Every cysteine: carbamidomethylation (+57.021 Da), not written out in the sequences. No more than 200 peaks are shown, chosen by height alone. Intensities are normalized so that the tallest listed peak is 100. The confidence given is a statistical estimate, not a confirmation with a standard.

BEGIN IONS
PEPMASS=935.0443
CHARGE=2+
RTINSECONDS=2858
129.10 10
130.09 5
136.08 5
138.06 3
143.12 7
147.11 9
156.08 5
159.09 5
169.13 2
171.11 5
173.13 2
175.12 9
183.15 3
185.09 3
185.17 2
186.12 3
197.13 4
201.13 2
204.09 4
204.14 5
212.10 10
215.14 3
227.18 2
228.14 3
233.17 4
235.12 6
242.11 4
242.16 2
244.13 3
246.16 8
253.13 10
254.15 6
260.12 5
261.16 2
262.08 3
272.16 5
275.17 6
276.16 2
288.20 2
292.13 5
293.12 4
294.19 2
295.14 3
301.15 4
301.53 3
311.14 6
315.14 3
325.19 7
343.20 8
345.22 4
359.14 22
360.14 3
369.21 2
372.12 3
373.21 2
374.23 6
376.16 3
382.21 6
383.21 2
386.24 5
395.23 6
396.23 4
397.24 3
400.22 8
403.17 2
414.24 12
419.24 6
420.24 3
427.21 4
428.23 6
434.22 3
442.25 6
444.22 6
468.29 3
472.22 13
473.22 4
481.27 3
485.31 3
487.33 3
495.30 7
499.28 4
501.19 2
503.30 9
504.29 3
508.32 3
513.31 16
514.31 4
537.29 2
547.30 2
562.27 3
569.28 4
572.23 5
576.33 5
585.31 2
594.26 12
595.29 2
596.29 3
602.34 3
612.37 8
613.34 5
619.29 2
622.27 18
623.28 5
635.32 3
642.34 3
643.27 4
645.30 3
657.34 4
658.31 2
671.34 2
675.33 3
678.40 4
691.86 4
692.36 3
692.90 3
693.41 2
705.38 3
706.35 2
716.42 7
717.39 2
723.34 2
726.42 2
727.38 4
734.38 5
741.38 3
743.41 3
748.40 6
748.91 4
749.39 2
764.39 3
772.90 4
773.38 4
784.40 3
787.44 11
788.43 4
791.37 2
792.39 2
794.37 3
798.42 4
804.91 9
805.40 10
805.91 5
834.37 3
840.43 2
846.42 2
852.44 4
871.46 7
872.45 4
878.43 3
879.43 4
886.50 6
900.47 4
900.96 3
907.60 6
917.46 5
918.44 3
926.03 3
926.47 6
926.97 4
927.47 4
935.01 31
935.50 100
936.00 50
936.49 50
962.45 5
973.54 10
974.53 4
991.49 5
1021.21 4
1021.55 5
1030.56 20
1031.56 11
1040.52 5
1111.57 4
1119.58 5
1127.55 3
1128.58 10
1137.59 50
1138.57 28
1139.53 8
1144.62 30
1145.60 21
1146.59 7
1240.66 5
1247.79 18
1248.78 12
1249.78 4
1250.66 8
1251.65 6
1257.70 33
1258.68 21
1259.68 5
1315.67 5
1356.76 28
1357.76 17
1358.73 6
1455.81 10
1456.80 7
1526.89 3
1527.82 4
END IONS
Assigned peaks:
ion	m/z
a(2)	143.12
b(2)	171.11
y(1)	175.12
TAA internal	244.13
b(3)-H2O	254.15
b(3)	272.16
y(2)	288.20
b(4)-H2O	325.19
b(4)	343.20
b(5)-H2O	396.23
b(5)	414.24
a(6)	485.31
b(6)-H2O	495.30
y(5)	503.30
b(6)	513.31
b(7)	612.37
y(7)	716.42
y(8)	787.44
y(9)	886.50
p-H2O++	926.03
y(10)	973.54
y(11)	1030.56
y(11) M+1	1031.56
y(12)	1144.62
y(13)-NH3	1240.66
b(14)-NH3	1250.66
y(13)	1257.70
y(14)	1356.76
y(14) M+1	1357.76
y(15)	1455.81
y(16)	1526.89
Ranked matches:
- GITAAVVINGSVANVGGTLR - 99%
Molecular formula: C80H141N25O26
Error: +13.9 ppm
Share of listed intensity explained: 23%
Cleavages seen: 15 of 19
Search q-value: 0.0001
Source protein: Acyl-coenzyme A thioesterase 1 (ACOT1, Q86TX2)
Location: 247-266
Taxon: Homo sapiens
Observed mass: 1868.074 Da
Order not shown by the fragments: G1-I2, N14-V15, G16-T18

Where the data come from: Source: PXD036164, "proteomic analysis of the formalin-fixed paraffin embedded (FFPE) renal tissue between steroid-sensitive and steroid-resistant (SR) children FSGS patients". Material from Homo sapiens was analysed. Proteins were digested with trypsin. Fragmentation was carried out by HCD, with Q Exactive HF as the instrument.